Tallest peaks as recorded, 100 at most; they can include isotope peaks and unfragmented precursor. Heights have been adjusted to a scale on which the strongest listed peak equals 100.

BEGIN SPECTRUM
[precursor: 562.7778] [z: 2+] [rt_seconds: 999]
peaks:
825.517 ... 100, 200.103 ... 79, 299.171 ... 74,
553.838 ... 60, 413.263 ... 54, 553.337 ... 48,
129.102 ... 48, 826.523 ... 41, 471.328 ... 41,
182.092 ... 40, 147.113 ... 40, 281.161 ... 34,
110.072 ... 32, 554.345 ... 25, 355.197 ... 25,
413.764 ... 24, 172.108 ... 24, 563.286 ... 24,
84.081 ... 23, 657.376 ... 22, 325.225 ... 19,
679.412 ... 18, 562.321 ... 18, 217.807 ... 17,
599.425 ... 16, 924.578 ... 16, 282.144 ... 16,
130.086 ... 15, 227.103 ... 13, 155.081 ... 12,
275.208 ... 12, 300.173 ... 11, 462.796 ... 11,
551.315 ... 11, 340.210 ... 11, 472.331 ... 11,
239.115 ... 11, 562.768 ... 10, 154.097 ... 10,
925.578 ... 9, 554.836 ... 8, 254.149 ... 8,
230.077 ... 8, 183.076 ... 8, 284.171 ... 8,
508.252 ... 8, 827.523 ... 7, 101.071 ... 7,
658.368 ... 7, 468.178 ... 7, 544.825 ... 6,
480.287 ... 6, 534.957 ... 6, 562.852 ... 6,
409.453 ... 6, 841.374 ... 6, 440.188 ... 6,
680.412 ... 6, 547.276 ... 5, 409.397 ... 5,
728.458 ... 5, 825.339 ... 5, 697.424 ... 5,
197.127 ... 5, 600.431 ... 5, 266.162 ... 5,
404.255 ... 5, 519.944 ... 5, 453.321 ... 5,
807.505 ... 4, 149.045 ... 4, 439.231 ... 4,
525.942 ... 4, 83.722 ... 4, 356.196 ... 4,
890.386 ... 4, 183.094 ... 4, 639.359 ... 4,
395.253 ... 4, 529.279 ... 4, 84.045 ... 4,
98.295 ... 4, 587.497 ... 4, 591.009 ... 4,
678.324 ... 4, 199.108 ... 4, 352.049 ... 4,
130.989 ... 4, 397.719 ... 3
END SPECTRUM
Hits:
1. NDTHPIYHK (prob. 0.90)
PTMs: none
Chemical formula: C50H73N15O15
Precursor error: -0.0 ppm
Backbone bonds with an ion: 6 of 8
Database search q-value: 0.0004
Measured neutral mass: 1123.541 Da
Assignments:
147.113 → y1+
284.171 → y2+
657.376 → y5+
397.719 → y6++
230.077 → b2+
468.178 → b4+
678.324 → b6+
841.374 → b7+
129.102 → y1-H2O+
130.086 → y1-NH3+
266.162 → y2-H2O+
439.231 → y7-H2O++
440.188 → a4+
84.081 → Imm-K-NH3
110.072 → Imm-H
Probable co-eluting peptide: QAVPEKPVKK/2 at m/z 562.35, with b2+ 200.103, y2+ 275.208, b3+ 299.171, y4+ 471.328, y5+ 599.425, y7+ 825.517

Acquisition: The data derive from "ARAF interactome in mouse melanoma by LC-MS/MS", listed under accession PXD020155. The sample is from Mus musculus. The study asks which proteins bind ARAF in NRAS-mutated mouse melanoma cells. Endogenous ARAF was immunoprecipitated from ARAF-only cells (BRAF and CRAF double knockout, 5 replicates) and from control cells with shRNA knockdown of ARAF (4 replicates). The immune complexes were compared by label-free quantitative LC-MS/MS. Experimental condition: strain: NRAS-mutated mouse melanoma cells; material: cultured melanoma cells; medium: HAM F-12 with 10% fetal bovine serum; extract: anti-ARAF immunoprecipitation, on-bead tryptic digest. The protease here was trypsin. Which instrument and fragmentation? Q Exactive HF-X and HCD.